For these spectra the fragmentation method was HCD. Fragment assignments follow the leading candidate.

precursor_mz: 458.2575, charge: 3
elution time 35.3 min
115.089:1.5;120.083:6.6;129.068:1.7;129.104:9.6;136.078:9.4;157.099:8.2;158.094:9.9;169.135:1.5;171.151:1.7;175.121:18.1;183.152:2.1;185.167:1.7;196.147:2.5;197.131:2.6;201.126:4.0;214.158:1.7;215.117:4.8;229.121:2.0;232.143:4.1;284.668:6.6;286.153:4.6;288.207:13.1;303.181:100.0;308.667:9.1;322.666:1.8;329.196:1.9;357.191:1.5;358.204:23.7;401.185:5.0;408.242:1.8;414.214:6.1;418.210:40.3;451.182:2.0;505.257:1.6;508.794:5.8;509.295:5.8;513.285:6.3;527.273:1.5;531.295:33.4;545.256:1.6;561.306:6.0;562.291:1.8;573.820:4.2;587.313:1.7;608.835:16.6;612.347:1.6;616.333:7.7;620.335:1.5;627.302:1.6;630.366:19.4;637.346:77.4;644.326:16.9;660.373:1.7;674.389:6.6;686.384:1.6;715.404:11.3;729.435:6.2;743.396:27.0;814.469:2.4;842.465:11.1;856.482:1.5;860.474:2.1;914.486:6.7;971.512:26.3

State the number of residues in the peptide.
It has 13 residues.

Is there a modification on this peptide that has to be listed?
None.

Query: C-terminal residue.
Arginine (R)

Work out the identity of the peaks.
175.121,y1+ +R
232.143,y2+ +G
303.181,y3+ +A
418.210,y4+ +D
531.295,y5+ +L
630.366,y6+ +V
729.435,y7+ +V
860.474,y8+ +M
158.094,y1-NH3+
215.117,y2-NH3+
286.153,y3-NH3+
401.185,y4-NH3+
513.285,y5-H2O+
842.465,y8-H2O+
129.068,internal-AG
201.126,internal-VT
229.121,internal-LD

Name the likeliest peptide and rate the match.
- SVTPKMVVLDAGR (99%)

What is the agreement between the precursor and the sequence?
Against the calculated m/z of 458.2588, the error is -2.7 ppm.

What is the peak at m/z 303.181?
It is y3+ at m/z 303.181: the last 3 residues (AGR), charge 1+.

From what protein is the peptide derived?
Protein maelstrom homolog (MAEL, Q96JY0), residues 333 to 345.

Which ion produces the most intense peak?
The ion at m/z 303.181 is y3+, corresponding to the last 3 residues (AGR), charge 1+.